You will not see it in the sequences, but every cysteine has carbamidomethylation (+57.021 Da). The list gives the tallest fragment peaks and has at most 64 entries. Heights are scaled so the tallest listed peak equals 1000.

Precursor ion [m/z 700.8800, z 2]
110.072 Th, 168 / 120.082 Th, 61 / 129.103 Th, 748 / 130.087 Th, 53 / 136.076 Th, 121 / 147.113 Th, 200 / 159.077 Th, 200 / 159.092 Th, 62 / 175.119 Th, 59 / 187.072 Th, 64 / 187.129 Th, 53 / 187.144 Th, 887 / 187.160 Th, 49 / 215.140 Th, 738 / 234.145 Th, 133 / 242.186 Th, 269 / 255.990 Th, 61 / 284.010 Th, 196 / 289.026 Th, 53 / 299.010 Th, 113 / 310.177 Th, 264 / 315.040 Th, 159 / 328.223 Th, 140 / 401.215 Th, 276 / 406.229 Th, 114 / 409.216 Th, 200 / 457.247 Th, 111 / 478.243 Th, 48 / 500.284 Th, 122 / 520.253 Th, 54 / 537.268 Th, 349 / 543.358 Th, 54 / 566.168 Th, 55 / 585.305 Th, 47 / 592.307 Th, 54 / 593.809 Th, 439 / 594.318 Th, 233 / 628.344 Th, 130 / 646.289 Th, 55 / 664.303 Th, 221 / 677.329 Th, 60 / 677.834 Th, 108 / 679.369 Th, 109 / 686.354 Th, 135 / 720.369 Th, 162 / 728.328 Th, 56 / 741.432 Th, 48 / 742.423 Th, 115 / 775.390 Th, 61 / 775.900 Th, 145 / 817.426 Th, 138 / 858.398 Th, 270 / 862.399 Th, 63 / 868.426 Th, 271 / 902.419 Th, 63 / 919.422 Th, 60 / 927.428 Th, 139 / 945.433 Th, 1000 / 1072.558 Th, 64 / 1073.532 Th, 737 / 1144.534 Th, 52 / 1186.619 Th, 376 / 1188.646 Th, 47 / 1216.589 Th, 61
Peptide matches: {"TIIKSGDQTFYK": 0.99}
Error: +7.6 ppm
Explained intensity: 60%
Backbone bonds with an ion: 8 of 11
Protein: Programmed cell death protein 2-like (PDCD2L, Q9BRP1)
Protein positions: 241-252
Organism: Homo sapiens
Residues whose order the peaks leave open: T1-I2, G6-D7, Q8-T9
Peak assignments: y_1 at 147.113; y_2 at 310.177; y_3 at 457.247; y_5 at 686.354; y_7 at 858.398; y_8 at 945.433; y_9 at 1073.532; y_9^2 at 537.268; y_10 at 1186.619; y_10^2 at 593.809; b_2 at 215.140; b_3 at 328.223; b_5 at 543.358; y_1-18 at 129.103; y_1-17 at 130.087; y_8-18 at 927.428; a_2 at 187.144; int. IK at 242.186; imm. F at 120.082; imm. Y at 136.076

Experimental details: The biological source of the sample is Homo sapiens. Peptides were generated by digestion with trypsin. The method of fragmentation was HCD.